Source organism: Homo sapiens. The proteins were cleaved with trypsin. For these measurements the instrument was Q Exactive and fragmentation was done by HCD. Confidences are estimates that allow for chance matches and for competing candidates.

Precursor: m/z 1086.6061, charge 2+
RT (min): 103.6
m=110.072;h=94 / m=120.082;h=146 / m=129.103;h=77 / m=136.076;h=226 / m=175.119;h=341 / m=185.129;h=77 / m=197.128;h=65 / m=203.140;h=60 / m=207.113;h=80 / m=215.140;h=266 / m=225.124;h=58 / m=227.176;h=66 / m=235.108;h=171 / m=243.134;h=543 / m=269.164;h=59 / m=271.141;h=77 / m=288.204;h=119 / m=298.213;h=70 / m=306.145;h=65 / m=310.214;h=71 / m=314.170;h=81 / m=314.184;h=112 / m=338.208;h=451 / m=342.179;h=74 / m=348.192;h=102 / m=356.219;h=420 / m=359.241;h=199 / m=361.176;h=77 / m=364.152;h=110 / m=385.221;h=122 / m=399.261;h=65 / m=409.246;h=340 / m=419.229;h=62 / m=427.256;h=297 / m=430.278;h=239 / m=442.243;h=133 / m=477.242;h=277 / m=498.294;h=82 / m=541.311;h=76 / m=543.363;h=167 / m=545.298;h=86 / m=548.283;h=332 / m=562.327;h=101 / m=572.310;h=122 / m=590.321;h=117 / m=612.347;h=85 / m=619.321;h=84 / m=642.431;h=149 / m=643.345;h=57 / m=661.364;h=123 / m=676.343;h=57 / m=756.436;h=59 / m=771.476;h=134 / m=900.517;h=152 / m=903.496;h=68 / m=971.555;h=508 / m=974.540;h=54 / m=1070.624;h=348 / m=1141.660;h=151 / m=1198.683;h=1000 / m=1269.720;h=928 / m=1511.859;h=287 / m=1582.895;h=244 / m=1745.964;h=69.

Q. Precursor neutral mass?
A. From (m/z − 1.00728) × 2 we get 2171.198 Da.

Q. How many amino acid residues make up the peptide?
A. 20 residues in total.

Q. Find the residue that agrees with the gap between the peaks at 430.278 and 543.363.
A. The residue matching the gap of 113.085 is leucine or isoleucine (L/I), residue mass 113.084.

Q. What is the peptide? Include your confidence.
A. ELLAYAK[GG]AGAVAEEVLAAIR
Confidence in the match: 99%
Alternative assignments: n/a

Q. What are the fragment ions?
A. 1198.68 y12; 1269.72 y13; 243.13 b2; 971.56 y9; 338.21 b3-H2O; 356.22 b3; 1070.62 y10; 175.12 y1; 409.25 b4-H2O; 548.28 internal-AYAK[GG]; 427.26 b4; 1511.86 y14; 215.14 a2; 1582.90 y15; 430.28 y4; 136.08 imm(Y); 359.24 y3; 235.11 internal-AY; 543.36 y5; 900.52 y8; 1141.66 y11; 642.43 y6; 771.48 y7; 442.24 internal-AK[GG]AG; 661.36 b6; 572.31 b5-H2O; 385.22 internal-AK[GG]A; 288.20 y2; 590.32 b5; 314.18 internal-AK[GG]; 348.19 internal-LAY; 562.33 y11-H2O 2+; 207.11 internal-AY-CO; 185.13 internal-LA; 298.21 internal-LLA; 1745.96 y16; 903.50 b7; 227.18 internal-LL; 306.15 internal-AYA; 399.26 a4; 419.23 internal-LAYA; 756.44 y14 2+; 225.12 b2-H2O; 643.35 b6-H2O; 974.54 b8

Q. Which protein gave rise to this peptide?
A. ATP-dependent translocase ABCB1 (ABCB1, P08183), residues 243 to 262.

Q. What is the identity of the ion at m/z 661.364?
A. At m/z 661.364 the ion is b6, which denotes the first 6 residues (ELLAYA), charge 1+.